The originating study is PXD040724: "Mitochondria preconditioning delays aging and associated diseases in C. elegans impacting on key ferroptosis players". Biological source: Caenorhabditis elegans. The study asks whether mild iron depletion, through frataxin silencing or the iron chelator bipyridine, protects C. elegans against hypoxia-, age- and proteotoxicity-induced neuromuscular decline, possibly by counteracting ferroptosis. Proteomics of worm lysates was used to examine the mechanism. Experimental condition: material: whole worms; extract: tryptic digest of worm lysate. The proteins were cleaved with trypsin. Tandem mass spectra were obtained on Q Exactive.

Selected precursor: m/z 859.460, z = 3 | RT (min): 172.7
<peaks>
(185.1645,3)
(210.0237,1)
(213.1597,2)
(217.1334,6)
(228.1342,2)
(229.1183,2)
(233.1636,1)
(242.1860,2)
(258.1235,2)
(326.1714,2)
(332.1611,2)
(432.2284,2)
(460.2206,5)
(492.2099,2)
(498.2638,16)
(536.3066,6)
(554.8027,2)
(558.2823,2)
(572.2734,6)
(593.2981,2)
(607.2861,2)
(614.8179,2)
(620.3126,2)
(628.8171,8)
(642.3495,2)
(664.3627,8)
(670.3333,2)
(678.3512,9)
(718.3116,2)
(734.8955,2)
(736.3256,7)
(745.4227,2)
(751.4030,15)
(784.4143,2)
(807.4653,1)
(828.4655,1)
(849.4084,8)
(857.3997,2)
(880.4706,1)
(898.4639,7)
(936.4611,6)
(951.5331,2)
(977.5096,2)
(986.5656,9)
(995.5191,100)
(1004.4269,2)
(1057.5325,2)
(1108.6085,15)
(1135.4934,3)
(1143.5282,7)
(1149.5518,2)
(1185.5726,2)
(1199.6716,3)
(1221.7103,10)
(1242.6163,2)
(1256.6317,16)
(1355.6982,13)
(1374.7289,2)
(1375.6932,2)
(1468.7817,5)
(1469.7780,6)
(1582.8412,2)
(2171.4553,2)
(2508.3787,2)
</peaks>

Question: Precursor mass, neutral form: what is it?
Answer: In daltons, 2575.358, from (m/z − 1.00728) × 3.

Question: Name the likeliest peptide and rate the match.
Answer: IKAWIDTNDAGAVLIPFSGAFELK
Est. probability: 99%

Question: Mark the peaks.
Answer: 185.16 is int(VL-CO); 213.16 is int(VL); 228.13 is int(GAV); 229.12 is int(ID); 242.19 is b2; 258.12 is int(AW); 332.16 is int(PFS); 460.22 is int(PFSGA); 498.26 is y9^2; 536.31 is y4; 554.80 is y10^2; 593.30 is b11^2; 607.29 is int(PFSGAF); 620.31 is b12-NH3^2; 628.82 is b12^2; 664.36 is y6; 678.35 is b13^2; 734.90 is b14^2; 751.40 is y7; 828.47 is b7; 880.47 is y8-H2O; 898.46 is y8; 977.51 is y9-H2O; 995.52 is y9; 1057.53 is b9; 1108.61 is y10; 1185.57 is b11; 1256.63 is b12; 1355.70 is b13; 1468.78 is b14; 1469.78 is b14 M+1

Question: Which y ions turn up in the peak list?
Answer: y4, y6, y7, y8, y9 and y10.

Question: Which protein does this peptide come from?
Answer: Obg-like ATPase 1 (ola-1, P91917), residues 244 to 267.

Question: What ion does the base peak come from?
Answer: The peak at m/z 995.5191 belongs to y9, i.e. the last 9 residues (PFSGAFELK), charge 1+.